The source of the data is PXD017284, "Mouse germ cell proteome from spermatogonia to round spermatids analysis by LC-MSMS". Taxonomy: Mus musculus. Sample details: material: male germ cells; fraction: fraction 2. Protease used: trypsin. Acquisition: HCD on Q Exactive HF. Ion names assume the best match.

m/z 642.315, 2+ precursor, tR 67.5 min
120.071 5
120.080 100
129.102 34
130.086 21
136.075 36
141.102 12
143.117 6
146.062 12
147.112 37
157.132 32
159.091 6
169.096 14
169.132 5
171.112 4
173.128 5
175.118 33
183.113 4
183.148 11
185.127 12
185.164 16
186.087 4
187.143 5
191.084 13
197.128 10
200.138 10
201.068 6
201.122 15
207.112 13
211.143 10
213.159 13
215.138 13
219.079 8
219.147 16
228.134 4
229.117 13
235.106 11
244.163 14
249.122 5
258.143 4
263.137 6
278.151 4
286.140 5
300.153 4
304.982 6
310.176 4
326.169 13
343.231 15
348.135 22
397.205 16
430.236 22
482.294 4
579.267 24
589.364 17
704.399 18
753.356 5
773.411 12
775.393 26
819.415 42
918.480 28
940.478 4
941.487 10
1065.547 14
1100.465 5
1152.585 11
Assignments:
y1: 175.118
y5: 589.364
y6: 704.399
y7: 819.415
y8: 918.480
y9: 1065.547
y10: 1152.585
b2: 219.079
b2-H2O: 201.068
b3-H2O: 348.135
a2: 191.084
imm. F: 120.080
Ranked matches:
#1 MSFVN(+0.98)DLTVTR	almost certain, 99%
Matched intensity: 34%
Cleavages seen: 7 of 10
Stretches of unproven order: L7-T10